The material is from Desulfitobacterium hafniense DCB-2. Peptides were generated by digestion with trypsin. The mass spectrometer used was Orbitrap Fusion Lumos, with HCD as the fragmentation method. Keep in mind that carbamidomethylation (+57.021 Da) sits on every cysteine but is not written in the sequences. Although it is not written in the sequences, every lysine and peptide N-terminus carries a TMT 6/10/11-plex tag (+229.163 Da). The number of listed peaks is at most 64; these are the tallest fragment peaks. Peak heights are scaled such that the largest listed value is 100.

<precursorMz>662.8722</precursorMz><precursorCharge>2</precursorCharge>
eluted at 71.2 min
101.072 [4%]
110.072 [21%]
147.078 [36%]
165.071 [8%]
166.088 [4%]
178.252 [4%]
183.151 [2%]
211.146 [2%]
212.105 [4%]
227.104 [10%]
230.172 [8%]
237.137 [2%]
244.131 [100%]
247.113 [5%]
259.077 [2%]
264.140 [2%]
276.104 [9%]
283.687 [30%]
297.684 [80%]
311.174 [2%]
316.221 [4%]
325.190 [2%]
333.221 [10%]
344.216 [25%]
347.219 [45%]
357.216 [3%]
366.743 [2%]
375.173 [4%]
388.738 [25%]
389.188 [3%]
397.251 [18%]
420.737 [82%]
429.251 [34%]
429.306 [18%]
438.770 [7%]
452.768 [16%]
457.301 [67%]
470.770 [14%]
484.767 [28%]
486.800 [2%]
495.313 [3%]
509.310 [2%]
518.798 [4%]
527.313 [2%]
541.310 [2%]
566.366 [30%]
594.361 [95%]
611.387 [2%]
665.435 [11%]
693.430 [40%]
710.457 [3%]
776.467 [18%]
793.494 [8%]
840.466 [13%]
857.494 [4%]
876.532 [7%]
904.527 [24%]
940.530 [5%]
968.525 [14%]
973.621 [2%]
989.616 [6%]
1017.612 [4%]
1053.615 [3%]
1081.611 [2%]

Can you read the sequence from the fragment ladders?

From precursor m/z 662.8722 and charge 2+, the neutral mass comes to 1323.730 Da.

In the y series, reading runs from the C-terminus and begins at water plus a proton (19.018):
y1 147.078: +128.060 = Q
y2 244.131: +97.053 = P
y3 357.216: +113.085 = L/I
Interval from the last y ion to the full peptide (MH+): 967.52 = a gap that this step does not resolve

We read the b series from the N-terminus, starting from a proton (1.007):
b1 344.216: +343.209 = N with the terminal +229.16
b2 457.301: +113.085 = L/I
b3 594.361: +137.060 = H
b4 693.430: +99.069 = V
b5 840.466: +147.036 = M(+15.99)
b6 968.525: +128.059 = Q
b7 1081.611: +113.086 = L/I
Taking water and the last b ion from MH+ leaves 225.12 = possibly P + Q (order not shown)

The peptide that matches is NLHVM(+15.99)QLPQ, with a calculated mass of 1323.717 Da. The steps do not tell L from I, so the letters chosen there are not shown by the ladders.

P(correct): 99%
Marked peaks:
244.13 → y2
594.36 → b3
420.74 → b5++
457.30 → b2
347.22 → b4++
693.43 → b4
147.08 → y1
566.37 → a3
484.77 → b6++
344.22 → b1
904.53 → b6-CH4SO
110.07 → immonium H
776.47 → b5-CH4SO
429.31 → a2
968.53 → b6
840.47 → b5
665.44 → a4
227.10 → y2-NH3
276.10 → M(+15.99)Q internal
230.17 → cleaved tag
247.11 → VM(+15.99) internal
940.53 → a6
101.07 → immonium Q
1017.61 → b7-CH4SO
316.22 → a1
375.17 → VM(+15.99)Q internal
389.19 → M(+15.99)QL internal
357.22 → y3
1053.62 → a7
1081.61 → b7
211.15 → LP internal
237.14 → HV internal
183.15 → LP-CO internal
541.31 → b7++